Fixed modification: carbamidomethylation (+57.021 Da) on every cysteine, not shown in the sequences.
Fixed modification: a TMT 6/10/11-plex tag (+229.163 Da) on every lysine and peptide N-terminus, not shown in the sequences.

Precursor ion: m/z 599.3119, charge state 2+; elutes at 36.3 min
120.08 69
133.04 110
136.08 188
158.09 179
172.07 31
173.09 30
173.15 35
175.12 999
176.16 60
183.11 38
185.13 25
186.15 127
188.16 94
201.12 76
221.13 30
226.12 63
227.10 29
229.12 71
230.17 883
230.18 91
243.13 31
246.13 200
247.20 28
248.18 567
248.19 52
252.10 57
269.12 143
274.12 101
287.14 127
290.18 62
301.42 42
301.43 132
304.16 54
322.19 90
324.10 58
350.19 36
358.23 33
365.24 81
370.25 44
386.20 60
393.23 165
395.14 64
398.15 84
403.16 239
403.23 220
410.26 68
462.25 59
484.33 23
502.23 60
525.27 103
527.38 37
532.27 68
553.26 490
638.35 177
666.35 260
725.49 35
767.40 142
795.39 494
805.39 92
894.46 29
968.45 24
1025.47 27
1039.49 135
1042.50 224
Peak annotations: imm(C(cam)) = 133.04 | imm(Y) = 136.08 | y1-NH3 = 158.09 | y1 = 175.12 | internal EV-CO = 201.12 | internal EV = 229.12 | cleaved tag = 230.17 | internal IE = 243.13 | internal CI-CO = 246.13 | internal CI = 274.12 | y2-NH3 = 287.14 | y2 = 304.16 | a1 = 365.24 | y3-NH3 = 386.20 | b1 = 393.23 | internal CIE = 403.16 | y3 = 403.23 | internal CIEV = 502.23 | a2 = 525.27 | y4 = 532.27 | b2 = 553.26 | a3 = 638.35 | b3 = 666.35 | a4 = 767.40 | b4 = 795.39 | y6 = 805.39 | b5 = 894.46
First choice: YCIEVER
Confidence: 99%
Mods: only the fixed ones; Theoretical neutral mass: 1196.6062 Da; Mass error: +2.5 ppm; Intensity explained: 67%; Backbone bonds with an ion: 6 of 6; Source protein: Cilia- and flagella-associated protein 45 (Cfap45, Q9D9U9); Position in protein: 534-540; Observed mass: 1196.609 Da; Order not fixed by the main ion series: none

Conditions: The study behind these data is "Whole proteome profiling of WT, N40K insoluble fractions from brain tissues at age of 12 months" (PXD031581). This one is from Mus musculus. Experimental condition: run type: fraction series; material: hippocampus; time: 12 months of age; extract: RIPA-insoluble fraction (8 M urea, 2% SDS); tmt mix: wild type and N40K transgenic; fraction: 34. The enzyme used for digestion was trypsin. For these measurements the instrument was Q Exactive HF and fragmentation was done by HCD.